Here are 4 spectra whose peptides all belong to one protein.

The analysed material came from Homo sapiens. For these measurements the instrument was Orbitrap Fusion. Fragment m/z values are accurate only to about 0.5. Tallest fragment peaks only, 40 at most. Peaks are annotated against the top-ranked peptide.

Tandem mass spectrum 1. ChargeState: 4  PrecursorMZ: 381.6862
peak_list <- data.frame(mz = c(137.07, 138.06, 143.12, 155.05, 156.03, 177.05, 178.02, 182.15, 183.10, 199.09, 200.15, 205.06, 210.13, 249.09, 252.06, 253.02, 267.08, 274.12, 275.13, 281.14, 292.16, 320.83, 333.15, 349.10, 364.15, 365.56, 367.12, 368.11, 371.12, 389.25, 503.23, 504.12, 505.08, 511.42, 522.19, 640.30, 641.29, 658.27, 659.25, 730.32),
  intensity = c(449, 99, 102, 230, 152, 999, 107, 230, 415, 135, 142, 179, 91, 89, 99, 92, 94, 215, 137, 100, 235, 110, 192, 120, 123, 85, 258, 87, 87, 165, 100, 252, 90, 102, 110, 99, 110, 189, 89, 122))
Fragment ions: 155.05 [y1 +K[+8.0142]] | 292.16 [y2 +H] | 658.27 [y5 +HND] | 511.42 [y8(2+) +PEH] | 205.06 [b2 +GF] | 333.15 [b3 +Q] | 137.07 [y1-18] | 274.12 [y2-18] | 640.30 [y5-18] | 641.29 [y5-17] | 177.05 [a2] | 503.23 [b5 or y4-18] | 659.25 [y5 isotope]
What it could be:
  GFQVAPEHHNDHK[+8.0142] 0.99

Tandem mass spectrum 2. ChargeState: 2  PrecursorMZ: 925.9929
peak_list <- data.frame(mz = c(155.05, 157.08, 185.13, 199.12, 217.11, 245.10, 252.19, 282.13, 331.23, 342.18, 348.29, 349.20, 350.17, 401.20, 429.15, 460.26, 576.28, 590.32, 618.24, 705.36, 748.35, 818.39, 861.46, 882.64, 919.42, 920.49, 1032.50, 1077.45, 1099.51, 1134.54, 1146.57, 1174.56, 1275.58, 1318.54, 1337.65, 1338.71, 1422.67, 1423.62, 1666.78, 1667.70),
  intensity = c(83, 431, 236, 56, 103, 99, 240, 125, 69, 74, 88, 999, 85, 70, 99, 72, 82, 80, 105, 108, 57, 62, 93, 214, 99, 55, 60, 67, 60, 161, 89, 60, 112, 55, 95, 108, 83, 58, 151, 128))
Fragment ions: 155.05 [y1 +K[+8.0142]] | 252.19 [y2 +P] | 349.20 [y3 +P] | 590.32 [y5 +LQ] | 818.39 [y7 +LD] | 919.42 [y8 +T] | 1032.50 [y9 +L] | 1275.58 [y11 +EN] | 1422.67 [y12 +F] | 1666.78 [y14 +PF] | 882.64 [y15(2+) +P] | 185.13 [b2 +SP] | 282.13 [b3 +P] | 429.15 [b4 +F] | 576.28 [b5 +F] | 331.23 [y3-18] | 157.08 [a2] | 401.20 [a4] | 705.36 [y6 or b6] | 1146.57 [b10 or y10] | 350.17 [y3 isotope] | 920.49 [y8 isotope] | 1423.62 [y12 isotope] | 1667.70 [y14 isotope]
What it could be:
  SPPFFENLTLDLQPPK[+8.0142] 0.99

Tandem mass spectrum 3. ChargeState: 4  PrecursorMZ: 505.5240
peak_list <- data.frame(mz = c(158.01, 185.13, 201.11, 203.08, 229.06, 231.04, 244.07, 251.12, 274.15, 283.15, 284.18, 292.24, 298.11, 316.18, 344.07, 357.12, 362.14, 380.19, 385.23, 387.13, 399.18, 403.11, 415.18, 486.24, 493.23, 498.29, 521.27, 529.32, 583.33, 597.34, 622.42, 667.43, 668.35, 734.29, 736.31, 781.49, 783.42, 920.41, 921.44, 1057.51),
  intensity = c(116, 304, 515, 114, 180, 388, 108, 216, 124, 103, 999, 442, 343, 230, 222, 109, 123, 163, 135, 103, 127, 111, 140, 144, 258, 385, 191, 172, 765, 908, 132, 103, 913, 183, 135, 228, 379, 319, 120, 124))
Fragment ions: 292.24 [y2 +HK[+8.0142]] | 521.27 [y4 +TQ] | 734.29 [y6 +NV] | 920.41 [y7 +W] | 1057.51 [y8 +H] | 529.32 [y8(2+)] | 380.19 [b3 +K[+8.0142]QD] | 493.23 [b4 +I] | 736.31 [b6 +EN] | 274.15 [y2-18] | 403.11 [y3-17] | 362.14 [b3-18] | 921.44 [y7 isotope]
What it could be:
  K[+8.0142]QDIENILHWNVTQHK[+8.0142] 0.99

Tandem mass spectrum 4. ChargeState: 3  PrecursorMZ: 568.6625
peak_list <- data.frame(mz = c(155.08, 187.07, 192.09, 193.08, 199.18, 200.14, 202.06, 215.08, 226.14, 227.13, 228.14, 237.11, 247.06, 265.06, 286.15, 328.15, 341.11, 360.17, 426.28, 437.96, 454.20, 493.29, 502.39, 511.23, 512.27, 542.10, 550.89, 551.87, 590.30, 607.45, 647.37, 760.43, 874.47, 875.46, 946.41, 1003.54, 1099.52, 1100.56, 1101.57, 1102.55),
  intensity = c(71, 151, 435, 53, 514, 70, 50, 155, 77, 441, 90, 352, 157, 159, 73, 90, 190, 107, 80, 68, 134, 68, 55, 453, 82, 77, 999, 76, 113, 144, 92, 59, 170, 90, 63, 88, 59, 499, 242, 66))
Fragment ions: 155.08 [y1 +K[+8.0142]] | 286.15 [y2 +M] | 511.23 [y4 +PQ] | 647.37 [y5 +K[+8.0142]] | 760.43 [y6 +L] | 874.47 [y7 +N] | 437.96 [y7(2+)] | 1003.54 [y8 +E] | 502.39 [y8(2+)] | 1100.56 [y9 +P] | 550.89 [y9(2+)] | 607.45 [y10(2+) +I] | 265.06 [b2 +YT] | 247.06 [b2-18] | 360.17 [b3-18] | 237.11 [a2] | 512.27 [y4 isotope] | 875.46 [y7 isotope] | 1101.57 [y9 isotope]
What it could be:
  YTIIIPENLK[+8.0142]PQMK[+8.0142] 0.99

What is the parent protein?
Cytoplasmic aconitate hydratase (ACO1, P21399).

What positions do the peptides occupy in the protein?
KQDIENILHWNVTQHK (57-72), GFQVAPEHHNDHK (401-413), SPPFFENLTLDLQPPK (645-660), YTIIIPENLKPQMK (835-848).

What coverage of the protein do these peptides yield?
They account for 59 of the protein's 889 residues (7%).